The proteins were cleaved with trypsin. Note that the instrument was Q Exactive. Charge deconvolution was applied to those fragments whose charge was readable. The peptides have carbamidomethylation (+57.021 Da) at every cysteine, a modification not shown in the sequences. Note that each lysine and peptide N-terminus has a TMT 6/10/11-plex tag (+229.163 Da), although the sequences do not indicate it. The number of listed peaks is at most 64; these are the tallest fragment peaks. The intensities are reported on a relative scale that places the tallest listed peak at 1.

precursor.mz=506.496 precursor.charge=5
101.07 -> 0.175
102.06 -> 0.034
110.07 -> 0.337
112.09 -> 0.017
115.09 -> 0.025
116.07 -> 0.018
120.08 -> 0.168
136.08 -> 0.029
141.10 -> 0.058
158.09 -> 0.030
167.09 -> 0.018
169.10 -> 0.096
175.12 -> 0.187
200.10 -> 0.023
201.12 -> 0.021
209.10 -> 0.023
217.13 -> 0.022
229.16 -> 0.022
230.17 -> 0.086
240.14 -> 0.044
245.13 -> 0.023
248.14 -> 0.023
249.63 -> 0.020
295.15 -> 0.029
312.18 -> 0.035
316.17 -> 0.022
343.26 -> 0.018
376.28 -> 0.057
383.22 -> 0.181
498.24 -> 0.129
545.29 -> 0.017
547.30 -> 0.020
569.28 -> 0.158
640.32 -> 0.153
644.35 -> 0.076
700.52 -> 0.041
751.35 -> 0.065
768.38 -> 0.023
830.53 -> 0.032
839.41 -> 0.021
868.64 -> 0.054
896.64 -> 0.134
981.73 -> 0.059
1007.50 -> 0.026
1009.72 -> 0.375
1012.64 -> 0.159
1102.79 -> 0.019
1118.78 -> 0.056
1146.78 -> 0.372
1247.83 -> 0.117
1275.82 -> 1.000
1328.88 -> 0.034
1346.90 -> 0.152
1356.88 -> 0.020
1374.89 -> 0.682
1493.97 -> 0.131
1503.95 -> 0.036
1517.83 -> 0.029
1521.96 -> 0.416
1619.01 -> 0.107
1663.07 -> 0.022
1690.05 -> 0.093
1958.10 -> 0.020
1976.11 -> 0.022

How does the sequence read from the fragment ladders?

Precursor: m/z 506.496; charge: 5+; neutral mass: 2527.444 Da.

Here is the y series, read from the C-terminus and starting from water plus a proton (19.018):
y1 175.12: +156.10 = R
y2 312.18: +137.06 = H
y3 383.22: +71.04 = A
y4 498.24: +115.02 = D
y5 569.28: +71.04 = A
y6 640.32: +71.04 = A
y7 768.38: +128.06 = Q
y8 839.41: +71.03 = A
y10 1007.50: +168.09 = a gap consistent with A + P
Gap between the last y ion and the whole peptide (MH+): 1520.95 = an unread stretch

The b ladder begins at 1.007 (a proton) and is read from the N-terminus:
b1 343.26: +342.25 = L/I with the terminal +229.16
b2 700.52: +357.26 = K(+229.16)
b4 896.64: +196.12 = a gap consistent with P + V
b5 1009.72: +113.08 = L/I
b6 1146.78: +137.06 = H
b7 1275.82: +129.04 = E
b8 1374.89: +99.07 = V
b9 1521.96: +147.07 = F
b10 1619.01: +97.05 = P
b11 1690.05: +71.04 = A

These singly charged ions give only part of the sequence: LK[gap 196.12]LHEVFPAAQAADAHR. Mass does not tell L from I, so L stands for either.

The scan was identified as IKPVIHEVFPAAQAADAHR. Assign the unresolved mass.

PV weighs 196.121, for the gap of 196.12.
Calculated mass 2527.443 Da; observed 2527.444 Da.

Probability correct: 0.99
Peak annotations: y1 = 175.12; y2 = 312.18; y3 = 383.22; y4 = 498.24; y4^2 = 249.63; y5 = 569.28; y6 = 640.32; y7 = 768.38; y8 = 839.41; y10 = 1007.50; b1 = 343.26; b2 = 700.52; b4 = 896.64; b5 = 1009.72; b6 = 1146.78; b7 = 1275.82; b8 = 1374.89; b9 = 1521.96; b10 = 1619.01; b11 = 1690.05; y1-17 = 158.09; y2-17 = 295.15; y7-17 = 751.35; b8-18 = 1356.88; b9-18 = 1503.95; a4 = 868.64; a5 = 981.73; a6 = 1118.78; a7 = 1247.83; a8 = 1346.90; a9 = 1493.97; internal-PA-28 = 141.10; internal-PA = 169.10; internal-AQ = 200.10; internal-AH = 209.10; internal-FP-28 = 217.13; internal-PAA = 240.14; internal-FP = 245.13; internal-FPA = 316.17; Q immonium = 101.07; E immonium = 102.06; H immonium = 110.07; R-17 immonium = 112.09; F immonium = 120.08; whole tag = 230.17